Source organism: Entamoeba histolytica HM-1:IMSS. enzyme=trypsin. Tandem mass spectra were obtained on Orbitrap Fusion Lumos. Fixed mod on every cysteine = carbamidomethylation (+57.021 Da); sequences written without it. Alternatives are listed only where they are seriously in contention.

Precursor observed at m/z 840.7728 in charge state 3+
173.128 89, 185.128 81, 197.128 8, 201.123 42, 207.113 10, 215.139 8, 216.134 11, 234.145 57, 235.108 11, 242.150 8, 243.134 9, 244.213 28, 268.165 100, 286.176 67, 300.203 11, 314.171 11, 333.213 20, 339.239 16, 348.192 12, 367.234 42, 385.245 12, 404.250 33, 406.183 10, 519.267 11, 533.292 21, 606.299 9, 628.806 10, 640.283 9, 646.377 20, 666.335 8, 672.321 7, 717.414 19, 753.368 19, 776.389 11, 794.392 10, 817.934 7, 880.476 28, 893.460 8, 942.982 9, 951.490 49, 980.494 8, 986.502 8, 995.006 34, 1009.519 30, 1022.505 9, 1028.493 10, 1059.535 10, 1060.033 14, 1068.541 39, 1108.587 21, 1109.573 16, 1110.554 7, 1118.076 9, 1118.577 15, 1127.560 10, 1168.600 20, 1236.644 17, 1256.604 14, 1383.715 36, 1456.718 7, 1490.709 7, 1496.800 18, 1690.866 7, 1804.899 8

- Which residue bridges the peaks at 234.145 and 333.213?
  Peak-to-peak difference 99.068; matches valine (V), residue mass 99.068.

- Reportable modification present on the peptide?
  Nope.

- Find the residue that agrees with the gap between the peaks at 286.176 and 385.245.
  gap=99.069; residue=valine (V); residue mass=99.068

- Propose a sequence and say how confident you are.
  1) AITVFSPNGHLFQVEYALEAVSK | 0.99

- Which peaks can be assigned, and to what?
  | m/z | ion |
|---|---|
| 173.128 | int. TV-28 |
| 185.128 | b2 |
| 197.128 | int. IT-18 |
| 201.123 | int. TV |
| 207.113 | int. FS-28 |
| 215.139 | int. IT |
| 216.134 | y2-18 |
| 234.145 | y2 |
| 235.108 | int. FS |
| 243.134 | int. LE |
| 268.165 | b3-18 |
| 286.176 | b3 |
| 314.171 | int. ALE |
| 333.213 | y3 |
| 348.192 | int. TVF |
| 367.234 | b4-18 |
| 385.245 | b4 |
| 404.250 | y4 |
| 406.183 | int. PNGH |
| 519.267 | int. PNGHL |
| 533.292 | y5 |
| 646.377 | y6 |
| 666.335 | int. PNGHLF |
| 717.414 | y7 |
| 880.476 | y8 |
| 893.460 | b16-18(2+) |
| 942.982 | y17-17(2+) |
| 951.490 | y17(2+) |
| 986.502 | y18-17(2+) |
| 995.006 | y18(2+) |
| 1009.519 | y9 |
| 1059.535 | y19-18(2+) |
| 1060.033 | y19-17(2+) |
| 1068.541 | y19(2+) |
| 1108.587 | y10 |
| 1118.076 | y20(2+) |
| 1118.577 | y20(2+) 13C |
| 1168.600 | y21(2+) |
| 1236.644 | y11 |
| 1383.715 | y12 |
| 1496.800 | y13 |
| 1690.866 | y15 |

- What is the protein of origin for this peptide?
  Proteasome subunit alpha type (EHI_163650, C4M3U5), residues 6 to 28; it is shared, with other genes numbering 1.

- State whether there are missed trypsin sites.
  Zero missed sites.

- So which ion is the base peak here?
  m/z 268.165: b3-18, the first 3 residues (AIT), charge 1+ after loss of water.